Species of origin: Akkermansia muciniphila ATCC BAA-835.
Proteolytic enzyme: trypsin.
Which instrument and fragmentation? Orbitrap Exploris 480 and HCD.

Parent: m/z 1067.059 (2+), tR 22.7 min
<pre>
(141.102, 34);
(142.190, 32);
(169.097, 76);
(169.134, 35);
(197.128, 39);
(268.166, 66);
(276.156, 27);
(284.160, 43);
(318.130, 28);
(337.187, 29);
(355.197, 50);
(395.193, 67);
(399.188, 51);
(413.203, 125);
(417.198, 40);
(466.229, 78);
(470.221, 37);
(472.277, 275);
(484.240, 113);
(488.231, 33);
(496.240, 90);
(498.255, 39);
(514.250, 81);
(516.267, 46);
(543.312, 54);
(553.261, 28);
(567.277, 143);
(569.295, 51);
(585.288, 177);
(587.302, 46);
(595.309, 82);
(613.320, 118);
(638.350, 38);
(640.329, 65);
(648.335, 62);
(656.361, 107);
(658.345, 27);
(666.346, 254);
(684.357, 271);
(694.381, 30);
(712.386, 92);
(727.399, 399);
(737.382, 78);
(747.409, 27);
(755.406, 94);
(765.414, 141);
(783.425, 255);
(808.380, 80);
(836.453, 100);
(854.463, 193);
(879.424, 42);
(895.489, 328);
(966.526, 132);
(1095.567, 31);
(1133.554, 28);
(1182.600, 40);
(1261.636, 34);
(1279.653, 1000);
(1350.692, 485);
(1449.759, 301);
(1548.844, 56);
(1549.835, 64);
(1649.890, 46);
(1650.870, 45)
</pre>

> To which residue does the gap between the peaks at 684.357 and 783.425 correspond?
The residue mass of valine (V) is 99.068, which matches the gap of 99.068.

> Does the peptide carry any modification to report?
None.

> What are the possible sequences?
APVSETVVAPSEAPAPSAPVEK
Probability: 99%

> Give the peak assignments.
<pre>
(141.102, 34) a2;
(142.190, 32) ?;
(169.097, 76) b2;
(169.134, 35) internal PV-28;
(197.128, 39) internal PV;
(268.166, 66) b3;
(276.156, 27) y2;
(284.160, 43) internal PVS;
(318.130, 28) internal SET;
(337.187, 29) b4-18;
(355.197, 50) b4;
(395.193, 67) ?;
(399.188, 51) ?;
(413.203, 125) internal PVSE;
(417.198, 40) internal VSET;
(466.229, 78) b5-18;
(470.221, 37) ?;
(472.277, 275) y4;
(484.240, 113) b5;
(488.231, 33) ?;
(496.240, 90) ?;
(498.255, 39) ?;
(514.250, 81) internal PVSET;
(516.267, 46) ?;
(543.312, 54) y5;
(553.261, 28) internal PSEAPA;
(567.277, 143) b6-18;
(569.295, 51) ?;
(585.288, 177) b6;
(587.302, 46) ?;
(595.309, 82) ?;
(613.320, 118) y6-17;
(638.350, 38) ?;
(640.329, 65) y13^2+;
(648.335, 62) ?;
(656.361, 107) a7;
(658.345, 27) ?;
(666.346, 254) b7-18;
(684.357, 271) b7;
(694.381, 30) ?;
(712.386, 92) ?;
(727.399, 399) y7;
(737.382, 78) ?;
(747.409, 27) ?;
(755.406, 94) ?;
(765.414, 141) b8-18;
(783.425, 255) b8;
(808.380, 80) ?;
(836.453, 100) b9-18;
(854.463, 193) b9;
(879.424, 42) ?;
(895.489, 328) y9;
(966.526, 132) y10;
(1095.567, 31) y11;
(1133.554, 28) ?;
(1182.600, 40) y12;
(1261.636, 34) y13-18;
(1279.653, 1000) y13;
(1350.692, 485) y14;
(1449.759, 301) y15;
(1548.844, 56) ?;
(1549.835, 64) ?;
(1649.890, 46) y17;
(1650.870, 45) ?
</pre>

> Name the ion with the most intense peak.
The m/z 1279.653 peak is y13, meaning the last 13 residues (PSEAPAPSAPVEK), charge 1+.